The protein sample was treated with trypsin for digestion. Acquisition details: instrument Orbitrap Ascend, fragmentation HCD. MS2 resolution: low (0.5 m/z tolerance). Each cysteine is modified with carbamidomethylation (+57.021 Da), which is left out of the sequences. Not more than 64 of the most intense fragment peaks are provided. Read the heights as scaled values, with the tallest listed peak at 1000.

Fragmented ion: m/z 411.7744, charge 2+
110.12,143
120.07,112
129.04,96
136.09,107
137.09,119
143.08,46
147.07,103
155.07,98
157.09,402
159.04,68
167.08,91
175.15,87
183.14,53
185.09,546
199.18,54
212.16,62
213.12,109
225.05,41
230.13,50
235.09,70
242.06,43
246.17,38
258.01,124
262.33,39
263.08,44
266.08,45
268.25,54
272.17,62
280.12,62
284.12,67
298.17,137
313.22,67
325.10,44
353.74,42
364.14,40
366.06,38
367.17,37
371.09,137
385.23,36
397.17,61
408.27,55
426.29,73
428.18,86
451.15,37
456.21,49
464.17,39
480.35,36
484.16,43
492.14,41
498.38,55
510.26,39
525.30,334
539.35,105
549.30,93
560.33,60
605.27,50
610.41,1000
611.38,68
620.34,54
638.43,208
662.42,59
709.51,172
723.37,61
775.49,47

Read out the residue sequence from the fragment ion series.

The neutral mass is 821.534 Da for the 2+ precursor at m/z 411.7744.

Series: y; read from: C-terminus; start: water plus a proton (19.018):
y ion 185.09: +166.07 = a stretch of undetermined residues
y ion 298.17: +113.08 = L/I
y ion 426.29: +128.12 = K/Q
y ion 539.35: +113.06 = L/I
y ion 610.41: +71.06 = A
y ion 709.51: +99.10 = V
From the end of the y ladder to the whole peptide (MH+): 113.03 = L/I

b-ion series, N-terminus onward, starting at 1.007 (a proton):
b2 213.12: +212.11 = possibly D + P, or L/I + V
b3 284.12: +71.00 = A
b5 525.30: +241.18 = possibly K/Q + L/I
b6 638.43: +113.13 = L/I
Gap between the last b ion and the whole peptide (MH+, less water): 166.10 = a stretch of undetermined residues

Result: LVAL(K/Q)L<166.07>, incomplete where a mass is shown. L is written for L/I.

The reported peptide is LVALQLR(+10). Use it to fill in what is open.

R(+10) weighs 166.109, for the gap of 166.07.
The peptide's calculated mass is 821.536 Da.

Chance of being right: 99%
Explained peaks: y1-H2O 167.08; y1 185.09; b2 213.12; b3 284.12; y2 298.17; y3-H2O 408.27; y3 426.29; b5 525.30; y4 539.35; y5 610.41; y5 13C 611.38; b6-H2O 620.34; b6 638.43; y6 709.51